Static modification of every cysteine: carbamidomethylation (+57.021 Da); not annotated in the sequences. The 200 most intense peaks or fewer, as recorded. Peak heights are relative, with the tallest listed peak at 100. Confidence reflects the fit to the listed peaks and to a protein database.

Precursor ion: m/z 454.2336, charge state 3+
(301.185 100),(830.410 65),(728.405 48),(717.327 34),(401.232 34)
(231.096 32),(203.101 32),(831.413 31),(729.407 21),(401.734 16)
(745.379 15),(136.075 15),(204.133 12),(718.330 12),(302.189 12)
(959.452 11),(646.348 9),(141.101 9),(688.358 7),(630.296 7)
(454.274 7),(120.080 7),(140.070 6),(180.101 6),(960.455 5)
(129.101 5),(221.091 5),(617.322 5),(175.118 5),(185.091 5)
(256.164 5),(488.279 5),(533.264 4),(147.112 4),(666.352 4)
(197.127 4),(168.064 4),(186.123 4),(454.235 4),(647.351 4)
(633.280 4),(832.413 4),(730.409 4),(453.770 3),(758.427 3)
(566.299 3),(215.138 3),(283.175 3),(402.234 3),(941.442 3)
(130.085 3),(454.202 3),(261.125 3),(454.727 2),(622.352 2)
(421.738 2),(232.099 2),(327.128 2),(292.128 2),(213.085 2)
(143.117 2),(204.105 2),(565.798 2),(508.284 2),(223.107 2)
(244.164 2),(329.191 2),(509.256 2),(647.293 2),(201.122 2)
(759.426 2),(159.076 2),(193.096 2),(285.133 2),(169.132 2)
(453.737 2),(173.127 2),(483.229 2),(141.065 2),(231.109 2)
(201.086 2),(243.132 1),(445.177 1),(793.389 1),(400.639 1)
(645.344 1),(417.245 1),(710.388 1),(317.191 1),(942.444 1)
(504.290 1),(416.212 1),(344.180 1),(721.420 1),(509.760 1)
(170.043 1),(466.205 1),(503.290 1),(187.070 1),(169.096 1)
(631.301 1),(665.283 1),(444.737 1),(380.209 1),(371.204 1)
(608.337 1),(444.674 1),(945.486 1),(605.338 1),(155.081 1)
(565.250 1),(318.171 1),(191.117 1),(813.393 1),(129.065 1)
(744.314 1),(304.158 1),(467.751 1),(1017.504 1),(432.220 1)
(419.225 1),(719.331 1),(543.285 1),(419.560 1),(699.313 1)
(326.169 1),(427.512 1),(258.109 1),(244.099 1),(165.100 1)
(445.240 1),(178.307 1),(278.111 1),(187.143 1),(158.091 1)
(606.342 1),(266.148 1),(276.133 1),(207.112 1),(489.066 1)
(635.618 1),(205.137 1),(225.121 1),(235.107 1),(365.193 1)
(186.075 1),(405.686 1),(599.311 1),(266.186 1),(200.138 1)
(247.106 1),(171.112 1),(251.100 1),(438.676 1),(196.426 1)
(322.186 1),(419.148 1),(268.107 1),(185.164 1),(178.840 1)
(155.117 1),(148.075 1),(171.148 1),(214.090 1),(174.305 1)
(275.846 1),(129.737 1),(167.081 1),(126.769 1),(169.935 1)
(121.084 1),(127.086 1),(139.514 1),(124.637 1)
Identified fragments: nothing assigned
First choice: unassigned

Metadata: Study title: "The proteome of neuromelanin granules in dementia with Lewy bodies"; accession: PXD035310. Organism: Homo sapiens. Exploratory study of the proteome of neuromelanin granules and the surrounding substantia nigra tissue, isolated by laser microdissection from post-mortem brains of dementia with Lewy bodies cases and healthy controls. Global label-free data-dependent proteomics was validated by targeted parallel reaction monitoring. Digestion of the proteins employed trypsin. MS2 spectra: HCD, acquired on Orbitrap Fusion Lumos.